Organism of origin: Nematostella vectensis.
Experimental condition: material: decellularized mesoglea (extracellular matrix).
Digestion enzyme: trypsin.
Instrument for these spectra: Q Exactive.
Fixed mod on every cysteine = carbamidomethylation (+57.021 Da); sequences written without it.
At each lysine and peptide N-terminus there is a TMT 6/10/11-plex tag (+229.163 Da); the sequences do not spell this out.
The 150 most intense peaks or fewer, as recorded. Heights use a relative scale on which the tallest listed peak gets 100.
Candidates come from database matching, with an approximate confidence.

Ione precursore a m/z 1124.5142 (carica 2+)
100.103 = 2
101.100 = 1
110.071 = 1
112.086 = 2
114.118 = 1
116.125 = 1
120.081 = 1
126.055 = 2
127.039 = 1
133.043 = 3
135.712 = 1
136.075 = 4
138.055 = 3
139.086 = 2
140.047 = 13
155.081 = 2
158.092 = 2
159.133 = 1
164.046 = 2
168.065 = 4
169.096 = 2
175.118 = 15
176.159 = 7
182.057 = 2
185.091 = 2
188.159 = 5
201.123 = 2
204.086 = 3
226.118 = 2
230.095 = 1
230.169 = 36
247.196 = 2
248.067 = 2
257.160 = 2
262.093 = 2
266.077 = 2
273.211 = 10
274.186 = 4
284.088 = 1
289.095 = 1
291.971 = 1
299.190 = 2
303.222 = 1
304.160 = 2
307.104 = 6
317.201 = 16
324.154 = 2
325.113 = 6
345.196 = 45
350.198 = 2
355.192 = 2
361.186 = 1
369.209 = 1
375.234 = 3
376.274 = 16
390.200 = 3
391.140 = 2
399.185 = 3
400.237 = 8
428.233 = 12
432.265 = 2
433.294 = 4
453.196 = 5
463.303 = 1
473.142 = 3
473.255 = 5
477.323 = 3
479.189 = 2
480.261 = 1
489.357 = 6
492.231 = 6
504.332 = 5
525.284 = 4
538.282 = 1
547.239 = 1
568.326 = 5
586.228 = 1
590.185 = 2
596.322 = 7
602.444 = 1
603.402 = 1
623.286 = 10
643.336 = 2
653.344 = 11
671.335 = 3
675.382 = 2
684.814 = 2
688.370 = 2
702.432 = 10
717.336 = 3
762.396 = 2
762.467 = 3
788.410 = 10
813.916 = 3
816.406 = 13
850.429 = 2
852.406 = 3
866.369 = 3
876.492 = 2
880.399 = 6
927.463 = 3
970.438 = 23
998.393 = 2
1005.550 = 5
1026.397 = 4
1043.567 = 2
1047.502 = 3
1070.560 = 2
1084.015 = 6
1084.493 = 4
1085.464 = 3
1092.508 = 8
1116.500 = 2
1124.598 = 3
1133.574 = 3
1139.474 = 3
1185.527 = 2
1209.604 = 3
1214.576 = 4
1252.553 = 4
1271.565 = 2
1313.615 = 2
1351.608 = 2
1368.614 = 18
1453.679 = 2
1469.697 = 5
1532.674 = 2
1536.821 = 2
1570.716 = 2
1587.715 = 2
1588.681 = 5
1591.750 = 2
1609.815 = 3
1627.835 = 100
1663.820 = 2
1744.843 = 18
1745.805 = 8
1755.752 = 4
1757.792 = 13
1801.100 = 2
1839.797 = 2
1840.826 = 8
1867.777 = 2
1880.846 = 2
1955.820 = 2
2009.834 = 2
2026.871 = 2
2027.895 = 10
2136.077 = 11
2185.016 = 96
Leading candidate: DM(ox)PAGYPSVDSSNCFTVR
Estimated confidence: 0.99
Alternative assignments: none in contention
Modified residues: oxidation on M2
Calculated mass: 2247.0139 Da
Matched intensity: 30%
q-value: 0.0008
Protein: Uncharacterized protein (NEMVEDRAFT_v1g215658, A7SQ26)
Position in protein: 126-143
Precursor neutral mass: 2247.014 Da
Labelled peaks:
112.09: imm. R-NH3
120.08: imm. F
133.04: imm. C(cam)
136.08: imm. Y
158.09: y1-NH3
175.12: y1
226.12: int(PAG)
230.17: cleaved tag
257.16: y2-NH3
274.19: y2
317.20: a1
345.20: b1
375.23: y3
399.19: int(PSVD)
428.23: b2-CH4SO
492.23: b2
525.28: b3-CH4SO
596.32: b4-CH4SO
653.34: b5-CH4SO
684.81: y12^2
717.34: b5
816.41: b6-CH4SO
852.41: a6
880.40: b6
970.44: y8
1085.46: y9
1092.51: prec-CH4SO^2
1271.57: y11
1368.61: y12